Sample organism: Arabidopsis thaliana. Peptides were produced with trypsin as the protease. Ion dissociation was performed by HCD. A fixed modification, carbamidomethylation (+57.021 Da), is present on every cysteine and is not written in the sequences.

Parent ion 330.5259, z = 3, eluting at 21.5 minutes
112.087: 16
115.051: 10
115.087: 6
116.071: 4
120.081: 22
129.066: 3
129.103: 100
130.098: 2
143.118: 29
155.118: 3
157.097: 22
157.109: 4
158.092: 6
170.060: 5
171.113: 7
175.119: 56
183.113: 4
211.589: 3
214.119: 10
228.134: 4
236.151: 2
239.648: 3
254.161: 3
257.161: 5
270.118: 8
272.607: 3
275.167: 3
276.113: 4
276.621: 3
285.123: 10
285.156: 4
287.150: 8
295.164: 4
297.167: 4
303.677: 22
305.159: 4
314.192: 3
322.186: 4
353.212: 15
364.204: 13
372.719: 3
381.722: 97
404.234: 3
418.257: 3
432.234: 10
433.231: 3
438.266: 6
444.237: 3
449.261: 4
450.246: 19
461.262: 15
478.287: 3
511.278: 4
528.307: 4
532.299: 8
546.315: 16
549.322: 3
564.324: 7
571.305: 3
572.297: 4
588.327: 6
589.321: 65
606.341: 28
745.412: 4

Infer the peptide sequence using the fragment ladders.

The neutral mass of the precursor (m/z 330.5259, 3+) is 988.556 Da.

The y ladder begins at 19.018 (water plus a proton) and is read from the C-terminus:
y1 175.119: +156.101 = R
y3 478.287: +303.168 = a gap consistent with F + R
y4 549.322: +71.035 = A
y5 606.341: +57.019 = G
From the last y ion up to MH+: 383.22 = residues not identified by this step

b ions, from the N-terminus, starting at a proton (1.007):
b? 115.051: +114.044 = possibly N, or G + G
b? 228.134: +113.083 = L/I
b? 285.156: +57.022 = G

b 285.156 plus y 606.341 differs from the neutral mass plus two protons by 99.07 = V

That gives <gap 114.044>LGVGA<gap 303.168>R; these steps do not settle the rest. Leu and Ile weigh the same, so both are written L.

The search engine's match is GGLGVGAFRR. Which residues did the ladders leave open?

114.044: GG, 114.043 by calculation
303.168: FR, 303.170 by calculation
The whole peptide comes to 988.557 Da, against 988.556 measured.

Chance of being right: 99%
What each peak is: Imm-R-NH3 at 112.087; b2 at 115.051; Imm-F at 120.081; int(GA) at 129.066; int(GV-CO) at 129.103; int(GL-CO) at 143.118; int(GV) at 157.097; y1-H2O at 157.109; y1-NH3 at 158.092; int(GL) at 171.113; y1 at 175.119; int(GVG) at 214.119; b3 at 228.134; y3^2 at 239.648; a4 at 257.161; y4^2 at 275.167; b4 at 285.156; y5-NH3^2 at 295.164; y5^2 at 303.677; y2-NH3 at 314.192; y6^2 at 353.212; y7^2 at 381.722; int(GAFR) at 432.234; y8^2 at 438.266; y3-NH3 at 461.262; y3 at 478.287; y4-NH3 at 532.299; y4 at 549.322; y5-NH3 at 589.321; y5 at 606.341; y7-NH3 at 745.412